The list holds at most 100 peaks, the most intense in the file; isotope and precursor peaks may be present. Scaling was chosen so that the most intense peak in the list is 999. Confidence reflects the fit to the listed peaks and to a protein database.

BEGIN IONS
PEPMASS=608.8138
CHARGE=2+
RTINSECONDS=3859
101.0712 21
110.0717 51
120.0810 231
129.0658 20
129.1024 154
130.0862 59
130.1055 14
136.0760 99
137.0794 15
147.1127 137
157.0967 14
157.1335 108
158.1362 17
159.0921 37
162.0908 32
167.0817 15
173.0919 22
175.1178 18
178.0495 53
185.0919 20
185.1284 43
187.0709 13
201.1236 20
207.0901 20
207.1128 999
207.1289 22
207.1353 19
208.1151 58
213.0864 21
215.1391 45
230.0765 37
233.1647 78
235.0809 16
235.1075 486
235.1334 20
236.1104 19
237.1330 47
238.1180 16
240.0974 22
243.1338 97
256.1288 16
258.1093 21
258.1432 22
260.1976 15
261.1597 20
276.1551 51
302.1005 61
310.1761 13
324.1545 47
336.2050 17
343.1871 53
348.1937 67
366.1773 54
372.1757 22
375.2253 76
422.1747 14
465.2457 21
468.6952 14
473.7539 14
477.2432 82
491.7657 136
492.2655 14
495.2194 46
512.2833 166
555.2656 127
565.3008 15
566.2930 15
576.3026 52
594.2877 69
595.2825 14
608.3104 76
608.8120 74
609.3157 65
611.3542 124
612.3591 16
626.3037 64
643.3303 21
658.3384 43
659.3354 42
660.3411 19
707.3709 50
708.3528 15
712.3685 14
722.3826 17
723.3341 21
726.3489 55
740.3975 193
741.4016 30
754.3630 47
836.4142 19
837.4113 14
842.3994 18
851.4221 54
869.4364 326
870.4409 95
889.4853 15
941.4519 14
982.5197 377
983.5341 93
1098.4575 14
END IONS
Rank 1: SFLEEVHVEK
Confidence: confident
Modifications: none
Formula: C55H85N13O18
Calculated monoisotopic mass: 1215.6136 Da
Precursor error: -0.4 ppm
Explained intensity: 71%
Cleavages seen: 9 of 9
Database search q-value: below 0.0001
Order not fixed by the main ion series: none
Identified fragments: 110.0717 = immonium H, 120.0810 = immonium F, 129.1024 = y1-H2O, 130.0862 = y1-NH3, 130.1055 = y1-H2O+i, 147.1127 = y1, 207.1128 = a2, 208.1151 = a2+i, 215.1391 = internal LE-CO, 233.1647 = internal FL-CO, 235.1075 = b2, 236.1104 = b2+i, 237.1330 = internal VH, 243.1338 = internal LE, 258.1432 = y2-H2O, 261.1597 = internal FL, 276.1551 = y2, 336.2050 = internal VHV, 348.1937 = b3, 366.1773 = internal EVH, 372.1757 = internal LEE, 375.2253 = y3, 465.2457 = internal EVHV, 477.2432 = b4, 491.7657 = y8^2, 492.2655 = y8^2+i, 495.2194 = internal EEVH, 512.2833 = y4, 565.3008 = y9^2, 608.8120 = parent^2, 609.3157 = parent^2+i, 611.3542 = y5, 612.3591 = y5+i, 722.3826 = y6-H2O, 740.3975 = y6, 741.4016 = y6+i, 842.3994 = b7, 851.4221 = y7-H2O, 869.4364 = y7, 870.4409 = y7+i, 982.5197 = y8

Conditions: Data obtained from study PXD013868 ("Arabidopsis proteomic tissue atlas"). The biological material was derived from Arabidopsis thaliana. Atlas of the proteome and phosphoproteome of 30 tissues of Arabidopsis thaliana Col-0, with protein complex profiling by size-exclusion chromatography in leaf, flower and root, and a seed protein chase experiment with cycloheximide or MG132 over 8 to 24 h. Each sample was deeply fractionated offline, so runs are fractions of samples. Conditions of this sample: strain: Columbia-0; genotype: wild type. The peptides result from digestion with trypsin. Fragmentation: HCD; instrument: Q Exactive HF.